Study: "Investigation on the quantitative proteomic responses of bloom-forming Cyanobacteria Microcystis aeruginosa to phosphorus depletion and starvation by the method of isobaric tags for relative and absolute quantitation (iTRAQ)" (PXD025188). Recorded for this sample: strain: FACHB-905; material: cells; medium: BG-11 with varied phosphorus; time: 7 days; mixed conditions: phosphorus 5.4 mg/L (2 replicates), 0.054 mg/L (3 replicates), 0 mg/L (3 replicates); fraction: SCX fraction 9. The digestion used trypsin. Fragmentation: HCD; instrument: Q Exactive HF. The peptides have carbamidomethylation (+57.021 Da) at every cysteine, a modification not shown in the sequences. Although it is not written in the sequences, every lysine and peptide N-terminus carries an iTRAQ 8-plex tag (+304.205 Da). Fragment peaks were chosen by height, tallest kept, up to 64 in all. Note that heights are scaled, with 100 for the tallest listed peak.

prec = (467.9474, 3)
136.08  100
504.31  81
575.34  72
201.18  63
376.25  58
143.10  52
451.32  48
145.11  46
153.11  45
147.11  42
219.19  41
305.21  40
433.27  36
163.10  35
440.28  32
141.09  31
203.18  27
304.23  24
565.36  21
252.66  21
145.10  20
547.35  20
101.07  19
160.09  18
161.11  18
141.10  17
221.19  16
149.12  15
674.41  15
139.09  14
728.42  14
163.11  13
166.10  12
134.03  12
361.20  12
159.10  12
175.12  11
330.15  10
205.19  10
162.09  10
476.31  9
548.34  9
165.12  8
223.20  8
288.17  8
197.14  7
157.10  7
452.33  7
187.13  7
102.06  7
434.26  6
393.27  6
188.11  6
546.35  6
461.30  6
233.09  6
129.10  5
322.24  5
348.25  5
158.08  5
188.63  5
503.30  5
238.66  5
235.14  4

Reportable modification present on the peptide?
No, none to report.

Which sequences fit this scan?
AQAVYNK
Estimated probability: 0.99
Next best: n/a

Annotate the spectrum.
- 101.07: imm Q
- 136.08: imm Y
- 305.21: intact tag
- 348.25: a1
- 376.25: b1
- 451.32: y1
- 476.31: a2
- 504.31: b2
- 547.35: a3
- 548.34: y2-NH3
- 565.36: y2
- 575.34: b3
- 674.41: b4
- 728.42: y3

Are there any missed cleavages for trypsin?
Missed cleavages: none.

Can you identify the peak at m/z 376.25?
m/z 376.25 is identified as b1, representing the first residue (A), charge 1+.